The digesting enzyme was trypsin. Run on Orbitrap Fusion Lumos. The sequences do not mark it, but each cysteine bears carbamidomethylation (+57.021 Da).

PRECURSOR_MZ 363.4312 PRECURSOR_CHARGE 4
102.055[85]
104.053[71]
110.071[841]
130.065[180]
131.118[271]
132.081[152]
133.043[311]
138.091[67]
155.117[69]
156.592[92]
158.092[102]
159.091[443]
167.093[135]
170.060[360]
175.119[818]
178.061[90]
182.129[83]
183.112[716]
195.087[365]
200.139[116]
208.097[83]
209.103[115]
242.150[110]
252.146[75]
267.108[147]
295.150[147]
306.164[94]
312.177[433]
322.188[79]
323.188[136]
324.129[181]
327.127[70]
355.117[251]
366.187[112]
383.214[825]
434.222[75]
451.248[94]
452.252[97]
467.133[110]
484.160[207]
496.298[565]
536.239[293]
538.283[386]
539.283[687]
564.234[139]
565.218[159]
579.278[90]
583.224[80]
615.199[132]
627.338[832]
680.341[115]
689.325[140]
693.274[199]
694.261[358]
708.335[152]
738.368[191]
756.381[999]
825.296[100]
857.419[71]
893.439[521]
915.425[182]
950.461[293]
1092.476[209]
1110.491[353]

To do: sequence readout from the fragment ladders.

Neutral precursor mass: 1449.696 Da, from m/z 363.4312 at charge 4+.

y ions, from the C-terminus, starting at water plus a proton (19.018):
y1 175.119: +156.101 = R
y2 312.177: +137.058 = H
y3 383.214: +71.037 = A
y4 496.298: +113.084 = L/I
y5 627.338: +131.040 = M
y6 756.381: +129.043 = E
y7 893.439: +137.058 = H
y8 950.461: +57.022 = G
y9 1110.491: +160.030 = C(+57.02)
How far from the last y ion to MH+? 340.21 = a gap of unknown composition

That gives (340.21 Da)CGHEMLAHR; these steps do not settle the rest. Mass does not tell L from I, so L stands for either.

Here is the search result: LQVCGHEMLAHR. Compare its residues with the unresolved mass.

- LQV: calculated 340.211, observed 340.21
Total: 1449.697 Da calculated, 1449.696 Da from the precursor.

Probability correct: 0.99
Identified fragments: immonium E (102.055), immonium M (104.053), immonium H (110.071), immonium C(cam) (133.043), y2++ (156.592), y1-NH3+ (158.092), internal-GH-CO (167.093), y1+ (175.119), internal-GH (195.087), internal-AH (209.103), b2+ (242.150), internal-HE (267.108), y2-NH3+ (295.150), y2+ (312.177), internal-LAH (322.188), internal-GHE (324.129), internal-CGH (355.117), y3-NH3+ (366.187), y3+ (383.214), internal-CGHE (484.160), y4+ (496.298), y5+ (627.338), y6-H2O+ (738.368), y6+ (756.381), y7+ (893.439), y8+ (950.461), y9-H2O+ (1092.476), y9+ (1110.491)